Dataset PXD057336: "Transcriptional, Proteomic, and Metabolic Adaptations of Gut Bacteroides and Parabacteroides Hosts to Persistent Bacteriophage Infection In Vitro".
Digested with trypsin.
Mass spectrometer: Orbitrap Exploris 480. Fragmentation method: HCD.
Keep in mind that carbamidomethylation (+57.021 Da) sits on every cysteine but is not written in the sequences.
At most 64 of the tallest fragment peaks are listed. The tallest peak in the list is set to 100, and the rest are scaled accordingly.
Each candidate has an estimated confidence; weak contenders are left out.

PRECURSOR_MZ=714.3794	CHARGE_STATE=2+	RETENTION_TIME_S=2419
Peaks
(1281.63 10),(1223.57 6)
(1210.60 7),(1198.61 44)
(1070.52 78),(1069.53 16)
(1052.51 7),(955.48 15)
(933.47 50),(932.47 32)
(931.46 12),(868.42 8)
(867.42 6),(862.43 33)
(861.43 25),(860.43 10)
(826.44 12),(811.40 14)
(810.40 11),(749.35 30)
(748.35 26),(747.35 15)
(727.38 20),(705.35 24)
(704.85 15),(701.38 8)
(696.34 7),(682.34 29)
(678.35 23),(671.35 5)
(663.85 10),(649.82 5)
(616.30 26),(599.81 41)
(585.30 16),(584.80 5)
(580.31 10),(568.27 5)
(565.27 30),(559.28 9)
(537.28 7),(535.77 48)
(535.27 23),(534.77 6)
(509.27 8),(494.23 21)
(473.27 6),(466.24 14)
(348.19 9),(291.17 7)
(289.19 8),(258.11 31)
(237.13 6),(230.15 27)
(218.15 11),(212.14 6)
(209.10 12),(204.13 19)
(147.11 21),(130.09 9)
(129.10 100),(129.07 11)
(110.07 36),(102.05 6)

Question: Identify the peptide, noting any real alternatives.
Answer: TKKDEVFAGYAAK [99%]

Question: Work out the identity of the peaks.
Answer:
imm(E) 102.05
y1-H2O 129.10
y1-NH3 130.09
y1 147.11
b2-H2O 212.14
y2 218.15
b2 230.15
y3 289.19
b4 473.27
y5 509.27
y10²⁺ 535.77
y6 580.31
y11²⁺ 599.81
y12²⁺ 663.85
b6 701.38
y7 727.38
y8 826.44
y9 955.48
y10-H2O 1052.51
y10 1070.52
y11 1198.61
b11 1210.60
b12 1281.63

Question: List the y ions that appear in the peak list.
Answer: y1, y2, y3, y5, y6, y7, y8, y9, y10, y11 and y12.

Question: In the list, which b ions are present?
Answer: b2, b4, b6, b11 and b12.